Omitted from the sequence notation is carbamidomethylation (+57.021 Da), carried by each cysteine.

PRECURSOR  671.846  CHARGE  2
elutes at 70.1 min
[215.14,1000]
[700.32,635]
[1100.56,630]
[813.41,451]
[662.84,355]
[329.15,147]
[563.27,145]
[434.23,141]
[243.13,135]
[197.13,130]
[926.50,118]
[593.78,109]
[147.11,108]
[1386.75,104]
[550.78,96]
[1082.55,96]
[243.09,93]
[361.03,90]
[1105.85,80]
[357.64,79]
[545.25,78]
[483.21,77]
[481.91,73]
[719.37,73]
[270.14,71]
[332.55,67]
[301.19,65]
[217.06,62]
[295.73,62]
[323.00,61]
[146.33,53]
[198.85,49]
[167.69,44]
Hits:
1. EISSLIHEASEK: confident
PTMs: none
Molecular formula: C57H95N15O22
Backbone bonds with an ion: 7 of 11
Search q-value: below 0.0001
Annotated peaks: 215.14 a2, 700.32 y6, 1100.56 y10, 813.41 y7, 662.84 precursor-H2O^2+, 563.27 y5, 434.23 y4, 243.13 b2, 926.50 y8, 147.11 y1, 550.78 y10^2+, 1082.55 y10-H2O, 545.25 y5-H2O

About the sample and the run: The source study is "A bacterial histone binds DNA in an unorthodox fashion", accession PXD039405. Experimental condition: organism: Bdellovibrio bacteriovorus; material: cells; extract: whole cell extract; method: Q Exactive, HCD, 120 min gradient. The digesting enzyme was trypsin. Which fragmentation method? HCD.